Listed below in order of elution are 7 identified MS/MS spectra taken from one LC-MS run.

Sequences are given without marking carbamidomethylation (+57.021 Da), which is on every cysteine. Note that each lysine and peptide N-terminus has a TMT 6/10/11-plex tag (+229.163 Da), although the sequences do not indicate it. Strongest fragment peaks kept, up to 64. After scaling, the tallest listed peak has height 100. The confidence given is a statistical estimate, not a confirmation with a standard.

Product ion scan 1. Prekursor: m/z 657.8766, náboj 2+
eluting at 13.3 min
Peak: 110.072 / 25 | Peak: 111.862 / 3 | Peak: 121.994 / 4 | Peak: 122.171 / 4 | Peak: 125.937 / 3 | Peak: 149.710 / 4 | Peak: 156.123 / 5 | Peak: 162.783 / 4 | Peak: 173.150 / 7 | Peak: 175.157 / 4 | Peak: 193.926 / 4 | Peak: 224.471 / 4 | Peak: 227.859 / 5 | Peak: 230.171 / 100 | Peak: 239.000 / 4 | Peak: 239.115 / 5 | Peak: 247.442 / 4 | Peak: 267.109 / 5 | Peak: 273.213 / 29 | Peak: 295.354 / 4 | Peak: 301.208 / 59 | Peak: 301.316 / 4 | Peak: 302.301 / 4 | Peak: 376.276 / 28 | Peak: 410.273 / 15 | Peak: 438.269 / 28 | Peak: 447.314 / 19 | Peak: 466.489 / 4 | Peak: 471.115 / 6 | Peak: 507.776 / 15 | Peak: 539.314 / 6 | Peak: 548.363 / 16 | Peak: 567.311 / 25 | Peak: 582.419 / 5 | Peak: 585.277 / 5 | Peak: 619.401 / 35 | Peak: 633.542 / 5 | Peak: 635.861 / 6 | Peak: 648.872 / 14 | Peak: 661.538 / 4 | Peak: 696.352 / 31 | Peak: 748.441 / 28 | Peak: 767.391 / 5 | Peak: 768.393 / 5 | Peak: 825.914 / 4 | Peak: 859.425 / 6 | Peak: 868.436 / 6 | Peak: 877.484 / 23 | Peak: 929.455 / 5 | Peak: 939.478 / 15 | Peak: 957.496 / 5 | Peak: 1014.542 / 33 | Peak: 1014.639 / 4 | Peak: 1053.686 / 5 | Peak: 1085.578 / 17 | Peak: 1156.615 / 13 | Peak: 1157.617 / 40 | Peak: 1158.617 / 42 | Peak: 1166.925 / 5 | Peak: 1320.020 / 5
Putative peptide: AHEEATAK
Estimated confidence: secure
Calculated mass: 1313.7345 Da
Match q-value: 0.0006
Protein's organism: Oreochromis niloticus
Neutral mass: 1313.739 Da
Identified fragments:
- 110.072: immonium H
- 230.171: whole tag
- 239.115: HE-CO internal
- 267.109: HE internal
- 273.213: a1
- 301.208: b1
- 376.276: y1
- 410.273: a2
- 438.269: b2
- 447.314: y2
- 507.776: y7^2+
- 539.314: a3
- 548.363: y3
- 567.311: b3
- 619.401: y4
- 648.872: p-H2O^2+
- 696.352: b4
- 748.441: y5
- 767.391: b5
- 868.436: b6
- 877.484: y6
- 939.478: b7
- 1014.542: y7

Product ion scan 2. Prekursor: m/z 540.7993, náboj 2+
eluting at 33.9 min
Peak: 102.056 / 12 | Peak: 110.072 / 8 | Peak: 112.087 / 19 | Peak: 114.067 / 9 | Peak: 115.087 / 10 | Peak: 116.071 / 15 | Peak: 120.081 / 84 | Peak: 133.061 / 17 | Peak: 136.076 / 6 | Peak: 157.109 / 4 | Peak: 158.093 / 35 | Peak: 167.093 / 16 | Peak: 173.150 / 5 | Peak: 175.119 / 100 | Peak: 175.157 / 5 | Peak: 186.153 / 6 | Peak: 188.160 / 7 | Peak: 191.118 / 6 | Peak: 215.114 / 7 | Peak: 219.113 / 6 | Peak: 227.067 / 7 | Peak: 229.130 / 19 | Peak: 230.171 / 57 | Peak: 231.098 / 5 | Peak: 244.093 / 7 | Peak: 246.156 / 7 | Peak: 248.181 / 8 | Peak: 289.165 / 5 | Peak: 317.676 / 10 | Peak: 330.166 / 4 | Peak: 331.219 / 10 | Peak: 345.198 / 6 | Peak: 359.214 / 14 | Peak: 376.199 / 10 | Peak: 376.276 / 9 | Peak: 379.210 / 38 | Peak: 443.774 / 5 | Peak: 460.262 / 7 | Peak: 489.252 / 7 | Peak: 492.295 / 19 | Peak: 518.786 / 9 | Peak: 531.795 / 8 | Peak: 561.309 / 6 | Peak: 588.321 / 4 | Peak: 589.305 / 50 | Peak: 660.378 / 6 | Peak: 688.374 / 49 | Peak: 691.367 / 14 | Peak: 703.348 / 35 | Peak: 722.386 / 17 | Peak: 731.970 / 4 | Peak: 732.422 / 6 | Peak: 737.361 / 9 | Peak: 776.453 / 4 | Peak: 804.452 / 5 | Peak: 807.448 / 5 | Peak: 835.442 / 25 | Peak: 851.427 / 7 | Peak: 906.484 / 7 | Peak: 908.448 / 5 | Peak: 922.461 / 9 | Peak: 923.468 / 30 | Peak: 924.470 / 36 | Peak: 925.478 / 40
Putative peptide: ETEVFAR
Estimated confidence: secure
Calculated mass: 1079.5814 Da
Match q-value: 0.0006
Protein's organism: Oreochromis niloticus
Neutral mass: 1079.584 Da
Identified fragments:
- 102.056: immonium E
- 112.087: immonium R-NH3
- 120.081: immonium F
- 157.109: y1-H2O
- 158.093: y1-NH3
- 175.119: y1
- 191.118: FA-CO internal
- 219.113: FA internal
- 229.130: y2-NH3
- 230.171: whole tag
- 231.098: TE internal
- 246.156: y2
- 330.166: TEV internal
- 331.219: a1
- 359.214: b1
- 376.199: y3-NH3
- 460.262: b2
- 492.295: y4
- 531.795: p-H2O^2+
- 561.309: a3
- 589.305: b3
- 660.378: a4
- 688.374: b4
- 722.386: y6
- 807.448: a5
- 835.442: b5
- 906.484: b6

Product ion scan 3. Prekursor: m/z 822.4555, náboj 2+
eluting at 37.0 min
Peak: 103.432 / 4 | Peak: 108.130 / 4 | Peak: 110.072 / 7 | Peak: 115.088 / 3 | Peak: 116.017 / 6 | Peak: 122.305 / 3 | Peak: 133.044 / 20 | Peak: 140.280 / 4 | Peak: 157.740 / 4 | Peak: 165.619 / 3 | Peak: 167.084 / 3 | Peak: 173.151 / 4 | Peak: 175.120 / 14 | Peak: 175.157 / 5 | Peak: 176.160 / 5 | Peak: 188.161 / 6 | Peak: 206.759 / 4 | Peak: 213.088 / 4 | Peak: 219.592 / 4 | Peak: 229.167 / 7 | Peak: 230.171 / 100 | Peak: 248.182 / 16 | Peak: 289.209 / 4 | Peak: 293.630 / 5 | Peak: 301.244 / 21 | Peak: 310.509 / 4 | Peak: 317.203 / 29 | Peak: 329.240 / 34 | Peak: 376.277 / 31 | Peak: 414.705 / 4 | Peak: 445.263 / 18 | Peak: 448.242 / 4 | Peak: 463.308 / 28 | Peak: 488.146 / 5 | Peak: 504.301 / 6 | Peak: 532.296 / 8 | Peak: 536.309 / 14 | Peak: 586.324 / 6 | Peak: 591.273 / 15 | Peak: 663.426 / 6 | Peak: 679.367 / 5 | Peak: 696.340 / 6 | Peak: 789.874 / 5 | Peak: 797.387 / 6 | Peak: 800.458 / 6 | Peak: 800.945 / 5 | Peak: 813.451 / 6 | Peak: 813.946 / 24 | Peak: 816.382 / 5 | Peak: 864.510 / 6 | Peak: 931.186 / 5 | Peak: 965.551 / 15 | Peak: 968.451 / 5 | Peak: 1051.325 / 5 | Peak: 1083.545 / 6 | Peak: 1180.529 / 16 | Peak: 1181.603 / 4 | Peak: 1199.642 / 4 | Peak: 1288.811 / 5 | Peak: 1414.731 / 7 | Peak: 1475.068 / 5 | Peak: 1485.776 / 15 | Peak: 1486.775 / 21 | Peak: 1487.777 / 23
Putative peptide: SQSFTSNTVSK
Estimated confidence: secure
Calculated mass: 1642.8932 Da
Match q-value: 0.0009
Protein's organism: Oreochromis niloticus
Neutral mass: 1642.896 Da
Identified fragments:
- 230.171: whole tag
- 289.209: a1
- 317.203: b1
- 376.277: y1
- 445.263: b2
- 463.308: y2
- 504.301: a3
- 532.296: b3
- 663.426: y4
- 679.367: b4
- 813.451: p-H2O^2+
- 813.946: p-NH3^2+
- 864.510: y6
- 965.551: y7
- 1181.603: b9
- 1199.642: y9

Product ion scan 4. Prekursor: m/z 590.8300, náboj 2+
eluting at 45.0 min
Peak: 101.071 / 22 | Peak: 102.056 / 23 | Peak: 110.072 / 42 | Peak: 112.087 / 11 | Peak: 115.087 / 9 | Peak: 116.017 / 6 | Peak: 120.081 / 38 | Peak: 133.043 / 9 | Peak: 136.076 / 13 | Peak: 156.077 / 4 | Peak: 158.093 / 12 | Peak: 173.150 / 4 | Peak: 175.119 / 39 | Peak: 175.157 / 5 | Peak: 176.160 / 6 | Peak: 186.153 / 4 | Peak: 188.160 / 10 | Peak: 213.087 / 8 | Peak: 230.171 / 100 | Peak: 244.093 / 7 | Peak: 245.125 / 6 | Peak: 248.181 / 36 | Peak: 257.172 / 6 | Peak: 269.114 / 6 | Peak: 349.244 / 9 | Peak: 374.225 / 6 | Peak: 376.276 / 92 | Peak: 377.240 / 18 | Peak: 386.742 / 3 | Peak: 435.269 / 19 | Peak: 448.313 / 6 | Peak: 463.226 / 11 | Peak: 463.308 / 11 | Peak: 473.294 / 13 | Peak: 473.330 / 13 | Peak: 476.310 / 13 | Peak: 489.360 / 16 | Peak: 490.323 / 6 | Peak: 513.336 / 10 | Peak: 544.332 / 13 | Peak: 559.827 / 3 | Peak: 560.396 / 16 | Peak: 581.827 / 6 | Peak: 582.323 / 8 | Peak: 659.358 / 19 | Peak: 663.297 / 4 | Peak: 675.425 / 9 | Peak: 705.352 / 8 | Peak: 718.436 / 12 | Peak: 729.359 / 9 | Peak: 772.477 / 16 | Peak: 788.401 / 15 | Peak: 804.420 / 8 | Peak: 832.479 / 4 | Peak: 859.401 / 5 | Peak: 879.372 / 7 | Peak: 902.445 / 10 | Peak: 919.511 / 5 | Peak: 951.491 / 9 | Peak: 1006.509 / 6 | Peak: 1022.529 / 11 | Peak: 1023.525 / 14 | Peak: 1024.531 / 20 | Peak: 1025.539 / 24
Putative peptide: FVLENSSR
Estimated confidence: secure
Calculated mass: 1179.6451 Da
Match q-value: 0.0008
Protein's organism: Oreochromis niloticus
Neutral mass: 1179.645 Da
Identified fragments:
- 102.056: immonium E
- 112.087: immonium R-NH3
- 120.081: immonium F
- 158.093: y1-NH3
- 175.119: y1
- 230.171: whole tag
- 245.125: y2-NH3
- 349.244: a1
- 377.240: b1
- 448.313: a2
- 463.226: y4
- 476.310: b2
- 581.827: p-H2O^2+
- 582.323: p-NH3^2+
- 705.352: y6
- 718.436: b4
- 804.420: y7
- 832.479: b5
- 919.511: b6
Another precursor seems to contribute: GSVADENPPDALK (3+, m/z 590.99): b2 374.225, y1 376.276, b3 473.294, y2 489.360, b4 544.332, y3 560.396, b5 659.358, y4 675.425, y5 772.477, b6 788.401, b7 902.445

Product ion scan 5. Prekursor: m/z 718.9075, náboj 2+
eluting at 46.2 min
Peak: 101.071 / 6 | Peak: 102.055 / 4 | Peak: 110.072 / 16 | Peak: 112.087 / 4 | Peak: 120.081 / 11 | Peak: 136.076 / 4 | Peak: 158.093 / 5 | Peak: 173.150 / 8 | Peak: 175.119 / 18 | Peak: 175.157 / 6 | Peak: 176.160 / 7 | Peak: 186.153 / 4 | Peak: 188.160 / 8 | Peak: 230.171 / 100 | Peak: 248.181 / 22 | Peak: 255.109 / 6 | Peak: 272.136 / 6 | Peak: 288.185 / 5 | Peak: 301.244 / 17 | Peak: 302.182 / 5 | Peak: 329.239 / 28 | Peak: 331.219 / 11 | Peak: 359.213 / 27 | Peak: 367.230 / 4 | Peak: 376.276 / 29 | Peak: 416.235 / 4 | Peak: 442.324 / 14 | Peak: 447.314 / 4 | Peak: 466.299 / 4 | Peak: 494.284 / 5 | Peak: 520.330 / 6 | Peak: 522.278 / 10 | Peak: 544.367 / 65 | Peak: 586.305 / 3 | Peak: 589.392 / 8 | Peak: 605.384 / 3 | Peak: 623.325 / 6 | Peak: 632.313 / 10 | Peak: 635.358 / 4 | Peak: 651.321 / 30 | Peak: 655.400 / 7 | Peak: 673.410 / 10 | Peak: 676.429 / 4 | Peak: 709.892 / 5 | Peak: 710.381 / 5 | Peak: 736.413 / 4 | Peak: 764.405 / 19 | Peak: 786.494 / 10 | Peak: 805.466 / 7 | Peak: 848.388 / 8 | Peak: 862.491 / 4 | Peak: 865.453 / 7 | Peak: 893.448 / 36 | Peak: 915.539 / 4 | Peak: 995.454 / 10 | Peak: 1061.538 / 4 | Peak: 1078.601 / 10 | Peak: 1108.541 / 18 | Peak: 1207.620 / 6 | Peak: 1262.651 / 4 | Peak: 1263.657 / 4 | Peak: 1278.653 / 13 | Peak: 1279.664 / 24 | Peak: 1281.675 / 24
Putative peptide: EYELEPAK
Estimated confidence: secure
Calculated mass: 1435.7964 Da
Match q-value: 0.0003
Protein's organism: Oreochromis niloticus
Neutral mass: 1435.800 Da
Identified fragments:
- 102.055: immonium E
- 136.076: immonium Y
- 230.171: whole tag
- 331.219: a1
- 359.213: b1
- 376.276: y1
- 447.314: y2
- 494.284: a2
- 522.278: b2
- 544.367: y3
- 623.325: a3
- 651.321: b3
- 655.400: y4-H2O
- 673.410: y4
- 736.413: a4
- 764.405: b4
- 786.494: y5
- 865.453: a5
- 893.448: b5
- 915.539: y6
- 1061.538: b7
- 1078.601: y7

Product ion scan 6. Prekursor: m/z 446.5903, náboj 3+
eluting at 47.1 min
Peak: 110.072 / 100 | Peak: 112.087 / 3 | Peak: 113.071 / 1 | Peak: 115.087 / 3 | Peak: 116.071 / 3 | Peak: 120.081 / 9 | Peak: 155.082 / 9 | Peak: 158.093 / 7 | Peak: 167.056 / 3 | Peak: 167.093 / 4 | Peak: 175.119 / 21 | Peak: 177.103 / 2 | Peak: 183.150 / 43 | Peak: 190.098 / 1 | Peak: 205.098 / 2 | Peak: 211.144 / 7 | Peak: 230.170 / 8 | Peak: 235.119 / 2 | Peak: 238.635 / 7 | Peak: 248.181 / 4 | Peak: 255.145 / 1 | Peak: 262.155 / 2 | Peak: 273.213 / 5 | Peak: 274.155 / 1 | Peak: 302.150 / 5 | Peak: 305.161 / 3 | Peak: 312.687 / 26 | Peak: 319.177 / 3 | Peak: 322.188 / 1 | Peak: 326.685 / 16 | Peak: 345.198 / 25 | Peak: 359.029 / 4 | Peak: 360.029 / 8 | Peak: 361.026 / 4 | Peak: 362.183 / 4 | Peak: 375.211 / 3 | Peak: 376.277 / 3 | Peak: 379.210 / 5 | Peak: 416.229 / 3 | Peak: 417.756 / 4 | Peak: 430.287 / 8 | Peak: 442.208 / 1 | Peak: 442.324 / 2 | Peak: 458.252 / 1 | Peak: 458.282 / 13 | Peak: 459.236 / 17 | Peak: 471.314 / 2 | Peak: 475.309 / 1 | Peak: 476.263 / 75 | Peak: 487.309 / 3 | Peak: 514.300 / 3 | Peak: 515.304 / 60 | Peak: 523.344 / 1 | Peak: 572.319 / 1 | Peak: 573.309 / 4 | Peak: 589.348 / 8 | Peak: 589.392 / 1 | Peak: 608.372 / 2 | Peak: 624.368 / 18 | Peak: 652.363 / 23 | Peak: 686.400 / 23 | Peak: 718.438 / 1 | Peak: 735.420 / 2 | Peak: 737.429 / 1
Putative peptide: DIGHPLPGFR
Estimated confidence: secure
Calculated mass: 1336.7455 Da
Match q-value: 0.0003
Protein's organism: Oreochromis niloticus
Neutral mass: 1336.749 Da
Identified fragments:
- 110.072: immonium H
- 112.087: immonium R-NH3
- 120.081: immonium F
- 155.082: PG internal
- 158.093: y1-NH3
- 175.119: y1
- 177.103: GF-CO internal
- 183.150: PL-CO internal
- 205.098: GF internal
- 211.144: PL internal
- 230.170: whole tag
- 235.119: HP internal
- 238.635: y4^2+
- 302.150: PGF internal
- 305.161: y2-NH3
- 322.188: y2
- 326.685: b4^2+
- 345.198: b1
- 362.183: y3-NH3
- 375.211: b5^2+
- 379.210: y3
- 430.287: a2
- 458.252: y4-H2O
- 458.282: b2
- 459.236: y4-NH3
- 476.263: y4
- 487.309: a3
- 515.304: b3
- 572.319: y5-NH3
- 589.348: y5
- 624.368: a4
- 652.363: b4
- 686.400: y6

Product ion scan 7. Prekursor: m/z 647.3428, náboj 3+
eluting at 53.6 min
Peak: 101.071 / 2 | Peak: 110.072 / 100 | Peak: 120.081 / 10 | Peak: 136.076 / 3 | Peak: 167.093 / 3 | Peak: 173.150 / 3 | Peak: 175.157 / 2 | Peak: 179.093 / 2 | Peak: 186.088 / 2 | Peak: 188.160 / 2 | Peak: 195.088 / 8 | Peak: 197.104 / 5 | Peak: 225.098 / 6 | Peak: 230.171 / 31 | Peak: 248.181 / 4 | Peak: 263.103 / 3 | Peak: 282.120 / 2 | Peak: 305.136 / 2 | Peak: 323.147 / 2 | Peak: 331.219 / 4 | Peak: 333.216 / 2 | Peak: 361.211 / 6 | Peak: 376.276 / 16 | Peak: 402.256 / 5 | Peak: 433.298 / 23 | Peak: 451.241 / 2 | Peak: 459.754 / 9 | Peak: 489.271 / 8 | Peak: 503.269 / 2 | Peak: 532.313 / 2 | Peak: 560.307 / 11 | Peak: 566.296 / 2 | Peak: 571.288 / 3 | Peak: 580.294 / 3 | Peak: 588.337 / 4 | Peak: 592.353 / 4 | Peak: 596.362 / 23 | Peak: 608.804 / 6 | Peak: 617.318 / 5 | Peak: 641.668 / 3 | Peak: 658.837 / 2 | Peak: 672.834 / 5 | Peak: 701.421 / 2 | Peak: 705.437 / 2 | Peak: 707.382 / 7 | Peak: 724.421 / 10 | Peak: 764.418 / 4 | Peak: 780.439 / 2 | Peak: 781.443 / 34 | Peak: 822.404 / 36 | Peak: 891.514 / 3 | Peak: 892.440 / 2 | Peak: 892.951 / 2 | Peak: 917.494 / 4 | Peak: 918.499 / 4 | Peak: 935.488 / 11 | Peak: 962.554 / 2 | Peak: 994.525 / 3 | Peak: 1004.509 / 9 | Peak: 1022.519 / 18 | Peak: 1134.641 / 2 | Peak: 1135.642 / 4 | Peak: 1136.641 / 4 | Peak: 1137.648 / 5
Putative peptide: MQAFDLSHGQYGK
Estimated confidence: secure
Calculated mass: 1939.0028 Da
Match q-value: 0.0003
Protein's organism: Oreochromis niloticus
Neutral mass: 1939.007 Da
Identified fragments:
- 101.071: immonium Q
- 110.072: immonium H
- 120.081: immonium F
- 136.076: immonium Y
- 167.093: HG-CO internal
- 186.088: GQ internal
- 195.088: HG internal
- 197.104: SH-CO internal
- 225.098: SH internal
- 230.171: whole tag
- 263.103: FD internal
- 282.120: SHG internal
- 323.147: HGQ internal
- 333.216: a1
- 361.211: b1
- 376.276: y1
- 433.298: y2
- 451.241: y6-NH3^2+
- 459.754: y6^2+
- 489.271: b2
- 503.269: y7^2+
- 532.313: a3
- 560.307: b3
- 571.288: b8-H2O^2+
- 580.294: b8^2+
- 596.362: y3
- 608.804: b9^2+
- 641.668: p-NH3^3+
- 672.834: b10^2+
- 707.382: b4
- 724.421: y4
- 764.418: y5-NH3
- 781.443: y5
- 822.404: b5
- 918.499: y6
- 935.488: b6
- 994.525: a7
- 1004.509: b7-H2O
- 1022.519: b7
Another precursor seems to contribute: TAWITDK (2+, m/z 646.89): b2 402.256, b3 588.337, y3 592.353, b4 701.421, y4 705.437, y5 891.514, b6 917.494, y6 962.554

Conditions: Sample: Oreochromis niloticus niloticus. The sample: fraction: 5. The enzyme used for digestion was trypsin. The instrument was Q Exactive, and the fragmentation method was HCD.